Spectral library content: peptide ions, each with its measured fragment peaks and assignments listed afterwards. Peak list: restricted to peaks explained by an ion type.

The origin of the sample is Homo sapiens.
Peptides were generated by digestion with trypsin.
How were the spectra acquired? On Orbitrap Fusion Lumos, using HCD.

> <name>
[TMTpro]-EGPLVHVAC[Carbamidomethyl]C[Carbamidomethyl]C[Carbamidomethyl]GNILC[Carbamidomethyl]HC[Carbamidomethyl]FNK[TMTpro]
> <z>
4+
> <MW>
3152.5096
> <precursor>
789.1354
M/Z RelativeIntensity label
110.07 71 H immonium
209.14 7 internal VH-CO
237.13 11 internal VH
298.10 6 internal C[Carbamidomethyl]H
305.21 11 whole tag
434.26 11 b1
451.32 17 y1
469.28 71 b6 2+
491.28 16 b2
505.26 10 y5 2+
518.81 16 b7 2+
554.33 16 b8 2+
565.36 20 y2
585.28 6 y6 2+
634.34 6 b9 2+
673.42 12 a4
701.42 45 b4
712.43 30 y3
772.49 12 a5
800.48 100 b5
863.91 5 y11 2+
872.46 29 y4
879.91 30 b13 2+
936.45 16 b14 2+
937.54 9 b6
943.93 7 y12 2+
992.99 7 b15 2+
1009.52 20 y5
1023.94 5 y13 2+
1024.44 12 y13 2+ isotope
1036.61 5 b7
1059.46 20 y14 2+
1169.55 15 y6
1282.64 12 y7
Match confidence: very strong, 99%

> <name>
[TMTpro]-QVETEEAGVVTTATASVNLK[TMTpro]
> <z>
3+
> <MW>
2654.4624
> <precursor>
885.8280
M/Z RelativeIntensity label
433.27 17 b1
451.32 100 y1
532.34 20 b2
564.40 33 y2
661.38 44 b3
678.45 93 y3
762.43 18 b4
777.52 38 y4
864.55 70 y5
891.47 31 b5
935.59 30 y6
1020.52 34 b6
1036.63 36 y7
1091.55 36 b7
1107.67 17 y8
1148.58 97 b8
1247.64 57 b9
1309.77 14 y10
1346.71 30 b10
Match confidence: very strong, 99%

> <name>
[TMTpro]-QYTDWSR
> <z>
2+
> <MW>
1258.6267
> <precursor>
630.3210
M/Z RelativeIntensity label
136.08 3 Y immonium
158.09 6 y1-NH3
159.09 18 W immonium
175.12 30 y1
245.12 6 y2-NH3
262.15 6 y2
305.21 6 whole tag
405.28 4 a1
430.22 4 y3-H2O
431.20 5 y3-NH3
433.27 17 b1
448.23 100 y3
546.23 4 y4-NH3
563.26 5 y4
596.34 8 b2
621.32 6 precursor-H2O 2+
664.31 3 y5
697.39 5 b3
812.41 57 b4
827.37 11 y6
998.49 5 b5
Match confidence: very strong, 99%

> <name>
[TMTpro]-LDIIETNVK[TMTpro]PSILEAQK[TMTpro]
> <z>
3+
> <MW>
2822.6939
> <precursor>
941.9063
M/Z RelativeIntensity label
305.21 27 whole tag
390.30 8 a1
418.30 25 b1
451.32 37 y1
533.33 54 b2
579.38 22 y2
646.41 33 b3
650.42 32 y3
747.47 6 internal TNVK[TMTpro]
759.49 30 b4
779.46 21 y4
811.51 15 y9 2+
818.00 71 b9 2+
888.54 26 b5
892.54 30 y5
910.05 5 b11 2+
936.24 13 precursor-NH3 3+
958.08 5 b12-NH3 2+
966.59 6 b12 2+
967.09 9 b12 2+ isotope
968.59 6 y12 2+
989.59 15 b6
1005.63 9 y6
1023.13 6 b13 2+
1085.62 5 b7-H2O
1087.65 6 b14 2+
1092.66 7 y7
1103.63 17 b7
1171.70 6 y8-H2O
1189.71 100 y8
1202.70 27 b8
1622.02 6 y9
1623.02 7 y9 isotope
1635.00 8 b9
Match confidence: very strong, 99%

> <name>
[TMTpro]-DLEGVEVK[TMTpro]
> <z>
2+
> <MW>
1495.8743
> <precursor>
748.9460
M/Z RelativeIntensity label
305.21 37 whole tag
420.24 53 b1
451.32 100 y1
533.33 20 b2
550.39 33 y2
634.37 9 a3
662.37 30 b3
679.43 32 y3
719.39 24 b4
790.46 10 a5
818.46 13 b5
835.52 19 y5
947.50 29 b6
1046.57 18 b7
Match confidence: very strong, 99%